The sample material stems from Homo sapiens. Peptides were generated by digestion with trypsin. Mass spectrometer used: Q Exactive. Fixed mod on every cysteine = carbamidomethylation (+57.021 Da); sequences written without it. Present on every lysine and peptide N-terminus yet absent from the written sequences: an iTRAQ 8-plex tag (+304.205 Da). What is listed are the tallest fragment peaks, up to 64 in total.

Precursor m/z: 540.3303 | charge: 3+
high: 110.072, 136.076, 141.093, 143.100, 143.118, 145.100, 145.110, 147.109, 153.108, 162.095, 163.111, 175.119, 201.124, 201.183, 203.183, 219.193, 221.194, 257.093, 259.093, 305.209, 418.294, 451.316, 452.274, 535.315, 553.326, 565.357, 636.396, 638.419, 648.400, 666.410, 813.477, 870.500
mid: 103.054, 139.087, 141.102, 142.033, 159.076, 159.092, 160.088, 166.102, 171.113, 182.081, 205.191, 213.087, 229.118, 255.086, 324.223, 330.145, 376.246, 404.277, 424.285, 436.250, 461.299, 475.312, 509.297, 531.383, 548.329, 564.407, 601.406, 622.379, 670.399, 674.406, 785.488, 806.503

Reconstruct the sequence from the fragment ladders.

Precursor neutral mass is 1617.969 Da (m/z 540.3303, charge state 3+).

The y series goes from the C-terminus, and its starting value is water plus a proton (19.018):
y1 451.316: +432.298 = K(+304.21)
y2 565.357: +114.041 = N
y3 636.396: +71.039 = A
y5 806.503: +170.107 = perhaps A + V, or G + L/I (order unknown)
From the last y ion to the intact peptide (MH+): 812.47 = a gap that this step does not resolve

Start at 1.007 (a proton) and follow the b series from the N-terminus:
b1 452.274: +451.267 = F with the terminal +304.21
b2 553.326: +101.052 = T
b3 666.410: +113.084 = L/I
b4 813.477: +147.067 = F
b5 870.500: +57.023 = G

Between the cleavages of b 870.500 and y 636.396, by the precursor mass: 113.09 = L/I

matched_peptide = FTLFGIANK; calculated_mass = 1617.970 Da. The mass differences alone cannot distinguish L from I.

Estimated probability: 99%
Annotation: 305.21 cleaved tag; 424.29 a1; 451.32 y1; 452.27 b1; 535.32 b2-H2O; 548.33 y2-NH3; 553.33 b2; 565.36 y2; 636.40 y3; 638.42 a3; 648.40 b3-H2O; 666.41 b3; 785.49 a4; 806.50 y5; 813.48 b4; 870.50 b5